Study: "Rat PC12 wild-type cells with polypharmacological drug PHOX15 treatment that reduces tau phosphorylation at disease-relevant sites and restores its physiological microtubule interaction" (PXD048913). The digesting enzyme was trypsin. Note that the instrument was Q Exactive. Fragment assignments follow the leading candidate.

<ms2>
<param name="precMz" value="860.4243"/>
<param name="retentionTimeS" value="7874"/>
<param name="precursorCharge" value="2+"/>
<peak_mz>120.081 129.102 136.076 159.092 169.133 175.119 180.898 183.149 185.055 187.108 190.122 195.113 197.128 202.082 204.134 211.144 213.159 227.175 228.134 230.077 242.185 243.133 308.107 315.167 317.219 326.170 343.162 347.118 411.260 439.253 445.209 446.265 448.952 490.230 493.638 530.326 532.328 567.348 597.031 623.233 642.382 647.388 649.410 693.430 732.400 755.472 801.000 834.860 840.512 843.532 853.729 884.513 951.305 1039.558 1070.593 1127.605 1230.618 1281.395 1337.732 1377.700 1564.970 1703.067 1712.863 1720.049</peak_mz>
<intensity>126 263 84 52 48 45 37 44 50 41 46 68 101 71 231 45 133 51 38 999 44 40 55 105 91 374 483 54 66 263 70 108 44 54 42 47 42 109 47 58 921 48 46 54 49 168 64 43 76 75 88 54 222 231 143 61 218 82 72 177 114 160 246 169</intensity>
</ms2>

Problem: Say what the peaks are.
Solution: 120.081 -> imm. F, 159.092 -> imm. W, 169.133 -> internal PV-CO, 183.149 -> internal IP-CO, 187.108 -> y2-NH3, 197.128 -> internal PV, 202.082 -> a2, 204.134 -> y2, 211.144 -> internal IP, 228.134 -> internal NL, 230.077 -> b2, 242.185 -> internal IK, 243.133 -> internal EI, 308.107 -> internal FC(cam), 315.167 -> a3, 317.219 -> y3, 326.170 -> internal PVE, 343.162 -> b3, 347.118 -> internal C(cam)W, 439.253 -> internal EIPV, 446.265 -> y4, 490.230 -> b4, 567.348 -> internal PVEIK, 623.233 -> internal FC(cam)WE, 642.382 -> y6, 755.472 -> y7, 884.513 -> y8, 1070.593 -> y9, 1230.618 -> y10, 1377.700 -> y11

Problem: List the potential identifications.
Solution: DNLFC(cam)WEIPVEIKG
ID confidence: confident
Other contenders: none

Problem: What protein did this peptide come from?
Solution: NPC intracellular cholesterol transporter 2 (Npc2, F7FJQ3), residues 168 to 181.

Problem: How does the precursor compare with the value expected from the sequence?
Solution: The deviation from the calculated m/z of 860.4242 is +0.1 ppm.

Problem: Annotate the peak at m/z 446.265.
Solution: m/z 446.265 corresponds to y4, i.e. the last 4 residues (EIKG), charge 1+.

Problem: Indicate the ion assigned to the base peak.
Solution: m/z 230.077: b2, the first 2 residues (DN), charge 1+.